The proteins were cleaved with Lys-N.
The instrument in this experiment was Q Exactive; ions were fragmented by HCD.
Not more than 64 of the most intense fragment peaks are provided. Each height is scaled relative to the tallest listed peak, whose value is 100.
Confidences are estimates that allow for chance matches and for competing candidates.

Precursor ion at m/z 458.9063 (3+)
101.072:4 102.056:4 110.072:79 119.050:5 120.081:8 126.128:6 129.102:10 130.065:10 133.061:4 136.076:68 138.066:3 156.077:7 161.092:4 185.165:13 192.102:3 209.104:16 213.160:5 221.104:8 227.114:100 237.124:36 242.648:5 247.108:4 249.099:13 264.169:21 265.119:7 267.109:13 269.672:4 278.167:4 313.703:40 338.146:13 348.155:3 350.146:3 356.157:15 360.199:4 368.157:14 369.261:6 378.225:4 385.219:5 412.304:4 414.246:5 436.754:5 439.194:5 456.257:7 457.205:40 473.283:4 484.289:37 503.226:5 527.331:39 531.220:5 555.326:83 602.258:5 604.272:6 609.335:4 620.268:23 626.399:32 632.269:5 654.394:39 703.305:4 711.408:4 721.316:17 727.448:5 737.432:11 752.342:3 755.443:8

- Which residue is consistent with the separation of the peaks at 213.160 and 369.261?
  That is a gap of 156.101, so it matches arginine (R) (residue mass 156.101).

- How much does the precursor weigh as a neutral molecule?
  1373.697 Da, where the mass equals 3 times (m/z − 1.00728).

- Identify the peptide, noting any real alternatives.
  VIRDAVTYTEHA - confident, 99%

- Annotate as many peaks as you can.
  102.056 (immonium E), 110.072 (immonium H), 136.076 (immonium Y), 185.165 (a2), 209.104 (y2-H2O), 213.160 (b2), 227.114 (y2), 237.124 (TY-CO internal), 242.648 (b4^2), 247.108 (TY-H2O internal), 249.099 (EH-H2O internal), 265.119 (TY internal), 267.109 (EH internal), 278.167 (b5^2), 338.146 (y3-H2O), 350.146 (TEH-H2O internal), 356.157 (y3), 368.157 (TEH internal), 369.261 (b3), 378.225 (b7^2), 385.219 (IRD internal), 439.194 (y4-H2O), 456.257 (IRDA internal), 457.205 (y4), 484.289 (b4), 527.331 (a5), 531.220 (YTEH internal), 555.326 (b5), 602.258 (y5-H2O), 620.268 (y5), 626.399 (a6), 654.394 (b6), 703.305 (y6-H2O), 721.316 (y6), 727.448 (a7), 737.432 (b7-H2O), 755.443 (b7)